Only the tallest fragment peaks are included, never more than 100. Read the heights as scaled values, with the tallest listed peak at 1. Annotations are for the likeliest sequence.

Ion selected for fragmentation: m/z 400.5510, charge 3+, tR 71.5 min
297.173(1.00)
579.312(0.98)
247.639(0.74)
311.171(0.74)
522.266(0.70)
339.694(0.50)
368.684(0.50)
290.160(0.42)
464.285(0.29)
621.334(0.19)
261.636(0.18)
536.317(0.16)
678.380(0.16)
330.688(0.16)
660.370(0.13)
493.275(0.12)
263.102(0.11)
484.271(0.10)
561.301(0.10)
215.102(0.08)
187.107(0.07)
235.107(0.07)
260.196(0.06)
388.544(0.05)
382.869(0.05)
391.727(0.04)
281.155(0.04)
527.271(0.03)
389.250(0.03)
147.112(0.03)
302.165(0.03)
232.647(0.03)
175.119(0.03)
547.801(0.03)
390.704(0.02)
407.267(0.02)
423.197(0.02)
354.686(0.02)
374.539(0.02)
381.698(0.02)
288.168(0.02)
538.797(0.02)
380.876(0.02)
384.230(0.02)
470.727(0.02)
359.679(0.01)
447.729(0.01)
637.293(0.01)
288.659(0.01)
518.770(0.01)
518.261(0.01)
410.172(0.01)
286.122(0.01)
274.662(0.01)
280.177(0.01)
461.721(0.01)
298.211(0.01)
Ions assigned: 147.11 y1+ +K, 260.20 y2+ +L, 407.27 y3+ +F, 464.29 y4+ +G, 232.65 y4++, 579.31 y5+ +D, 290.16 y5++, 678.38 y6+ +V, 339.69 y6++, 493.28 y9++ +HAV, 215.10 b2+ +DV, 423.20 b4+ +HA, 522.27 b5+ +V, 261.64 b5++, 621.33 b6+ +V, 311.17 b6++, 368.68 b7++ +D, 470.73 b9++ +GF, 527.27 b10++ +L, 561.30 y5-H2O+, 281.16 y5-H2O++, 660.37 y6-H2O+, 330.69 y6-H2O++, 484.27 y9-H2O++, 302.17 b6-H2O++, 359.68 b7-H2O++, 461.72 b9-H2O++, 518.26 b10-H2O++, 187.11 a2+
Suggested sequence: DVHAVVDGFLK (confidence 99%)
Mass error: -2.9 ppm | Explained intensity: 69% | Bonds covered: 8 of 10 | Order not fixed by the main ion series: D1-V2, H3-A4

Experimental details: Enzyme used for proteolysis: trypsin. These are CID spectra acquired on LTQ Orbitrap Velos.